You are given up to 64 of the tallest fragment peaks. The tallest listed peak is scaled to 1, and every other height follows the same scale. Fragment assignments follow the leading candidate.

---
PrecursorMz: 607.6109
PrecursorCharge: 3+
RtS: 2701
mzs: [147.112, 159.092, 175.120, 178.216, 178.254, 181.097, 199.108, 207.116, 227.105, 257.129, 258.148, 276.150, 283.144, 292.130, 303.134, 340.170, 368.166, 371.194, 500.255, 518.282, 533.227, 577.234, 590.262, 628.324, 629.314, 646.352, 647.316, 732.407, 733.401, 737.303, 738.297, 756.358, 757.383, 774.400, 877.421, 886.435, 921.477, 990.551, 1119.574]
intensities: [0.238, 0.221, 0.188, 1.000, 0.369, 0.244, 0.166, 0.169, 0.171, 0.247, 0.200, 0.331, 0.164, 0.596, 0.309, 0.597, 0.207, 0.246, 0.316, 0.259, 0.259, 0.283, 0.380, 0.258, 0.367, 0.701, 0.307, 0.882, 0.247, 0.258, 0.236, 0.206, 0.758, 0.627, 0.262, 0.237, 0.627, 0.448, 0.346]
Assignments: 147.11: y1 +K; 276.15: y2 +E; 518.28: y4 +EI; 646.35: y5 +Q; 774.40: y6 +Q; 921.48: y7 +F; 292.13: b2 +YQ; 737.30: b6; 258.15: y2-H2O; 628.32: y5-H2O; 629.31: y5-NH3; 757.38: y6-NH3; 756.36: y12-H2O(2+); 371.19: int. QEI; 159.09: W immonium
Suggested sequence: YQWDSGYFQQEIEK
Assignment confidence: 99%
Other candidates: n/a
Mods: none; Formula: C84H113N19O27; Precursor error: +3.0 ppm; Explained intensity: 42%; Bonds covered: 8 of 13; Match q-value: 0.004; Protein: Photosystem II CP47 reaction center protein (psbB, Q1XDG4); Position in protein: 273-286; Precursor neutral mass: 1819.811 Da; Stretches of unproven order: Y1-Q2, W3-G6, E11-I12

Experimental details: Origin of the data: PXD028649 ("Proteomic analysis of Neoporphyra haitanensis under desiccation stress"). Material from Pyropia haitanensis was analysed. The sample: material: thalli; treatment: desiccation to 5% relative water content. Digestion of the proteins employed trypsin. Acquired on Orbitrap Fusion Lumos with HCD.